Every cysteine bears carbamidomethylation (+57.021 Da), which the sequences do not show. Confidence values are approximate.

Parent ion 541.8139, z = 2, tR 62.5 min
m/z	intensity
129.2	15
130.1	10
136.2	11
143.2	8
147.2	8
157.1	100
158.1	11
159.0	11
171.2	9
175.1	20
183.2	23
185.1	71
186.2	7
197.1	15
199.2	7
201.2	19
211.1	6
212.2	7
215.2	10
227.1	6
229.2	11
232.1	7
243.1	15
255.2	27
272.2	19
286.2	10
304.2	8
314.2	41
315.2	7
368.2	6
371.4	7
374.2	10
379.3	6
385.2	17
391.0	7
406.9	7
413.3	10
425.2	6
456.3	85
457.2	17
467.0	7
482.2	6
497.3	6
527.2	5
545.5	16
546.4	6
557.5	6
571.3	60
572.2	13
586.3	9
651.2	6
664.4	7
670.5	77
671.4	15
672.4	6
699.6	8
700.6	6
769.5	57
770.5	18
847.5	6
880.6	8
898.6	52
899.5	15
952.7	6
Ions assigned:
a2 or y1-18 157.1
y1 175.1
b2 185.1
y2-17 255.2
y2 272.2
a3 286.2
b3 314.2
y3-17 368.2
y3 or a4 385.2
b4 413.3
y4 456.3
y4 iso1 457.2
y5 571.3
y5 iso1 572.2
y6 670.5
y6 iso1 671.4
y7 769.5
y7 iso1 770.5
y8-18 or a9 880.6
y8 898.6
y8 iso1 899.5
Top candidate: ALEVVDALPR [99%]
Theoretical neutral mass: 1081.6132 Da | Intensity explained: 66% | Backbone bonds with an ion: 7 of 9 | Precursor neutral mass: 1081.613 Da

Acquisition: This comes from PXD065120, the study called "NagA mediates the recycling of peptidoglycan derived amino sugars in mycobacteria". The sample is from Mycolicibacterium smegmatis. Peptides were produced with trypsin as the protease. Recorded on Orbitrap Fusion. The fragment scans are low resolution (about ±0.5 m/z).